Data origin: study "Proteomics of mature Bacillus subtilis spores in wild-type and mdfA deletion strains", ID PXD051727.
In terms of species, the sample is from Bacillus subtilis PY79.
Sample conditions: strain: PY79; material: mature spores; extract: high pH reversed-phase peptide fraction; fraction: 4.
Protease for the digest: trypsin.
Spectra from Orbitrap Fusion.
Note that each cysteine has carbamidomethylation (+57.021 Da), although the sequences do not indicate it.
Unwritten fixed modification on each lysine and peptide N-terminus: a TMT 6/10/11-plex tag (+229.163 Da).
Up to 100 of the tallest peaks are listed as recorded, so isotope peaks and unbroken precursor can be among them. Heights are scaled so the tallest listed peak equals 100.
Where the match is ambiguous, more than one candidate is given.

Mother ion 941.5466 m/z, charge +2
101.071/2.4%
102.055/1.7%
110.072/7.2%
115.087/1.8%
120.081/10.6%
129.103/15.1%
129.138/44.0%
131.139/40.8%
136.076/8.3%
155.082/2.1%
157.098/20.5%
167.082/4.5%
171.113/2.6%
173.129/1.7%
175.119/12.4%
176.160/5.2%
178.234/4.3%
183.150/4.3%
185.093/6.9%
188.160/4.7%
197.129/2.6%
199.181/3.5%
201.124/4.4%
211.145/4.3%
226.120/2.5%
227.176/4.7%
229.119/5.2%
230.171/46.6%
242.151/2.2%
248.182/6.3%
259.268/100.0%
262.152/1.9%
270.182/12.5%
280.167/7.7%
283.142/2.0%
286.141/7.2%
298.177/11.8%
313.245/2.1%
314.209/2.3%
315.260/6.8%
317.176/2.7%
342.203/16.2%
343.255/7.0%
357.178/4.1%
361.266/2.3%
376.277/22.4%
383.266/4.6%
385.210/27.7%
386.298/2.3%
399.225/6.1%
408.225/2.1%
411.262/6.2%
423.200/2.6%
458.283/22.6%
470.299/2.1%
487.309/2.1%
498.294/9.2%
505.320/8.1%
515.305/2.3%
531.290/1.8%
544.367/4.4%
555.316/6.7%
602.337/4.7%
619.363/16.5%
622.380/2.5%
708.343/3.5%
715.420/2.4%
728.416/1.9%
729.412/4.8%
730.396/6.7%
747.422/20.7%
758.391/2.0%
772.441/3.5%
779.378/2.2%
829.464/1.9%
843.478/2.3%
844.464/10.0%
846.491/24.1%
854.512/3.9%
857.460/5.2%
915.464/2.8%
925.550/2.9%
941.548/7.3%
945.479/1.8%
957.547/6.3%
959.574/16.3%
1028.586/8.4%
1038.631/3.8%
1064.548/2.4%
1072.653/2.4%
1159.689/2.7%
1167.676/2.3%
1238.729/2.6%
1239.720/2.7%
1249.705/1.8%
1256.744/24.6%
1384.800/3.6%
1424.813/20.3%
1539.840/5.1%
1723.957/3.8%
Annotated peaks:
175.119 → y1 +R
531.290 → y5
854.512 → y8 +PLI
925.550 → y9 +A
1038.631 → y10 +L
1167.676 → y11 +E
1424.813 → y14 +GSI
1539.840 → y15 +N(+0.98)
343.255 → b1 +L
458.283 → b2 +N(+0.98)
515.305 → b3 +G
602.337 → b4 +S
715.420 → b5 +I
844.464 → b6 +E
957.547 → b7 +L
1028.586 → b8 +A
1238.729 → b10 +PL
315.260 → a1
487.309 → a3
941.548 → p²⁺
102.055 → Imm-E
230.171 → tag ion
129.138 → reporter
131.139 → reporter
Sequences that fit:
1. LN(+0.98)GSIELAPLIGLADR [almost certain]
Molecular formula: C81[13C]4H145N20[15N]O26
Backbone bonds with an ion: 11 of 15
Protein match: ATP phosphoribosyltransferase (hisG, O34520)
Location: 138-153
Taxon: Bacillus subtilis
Precursor neutral mass: 1881.079 Da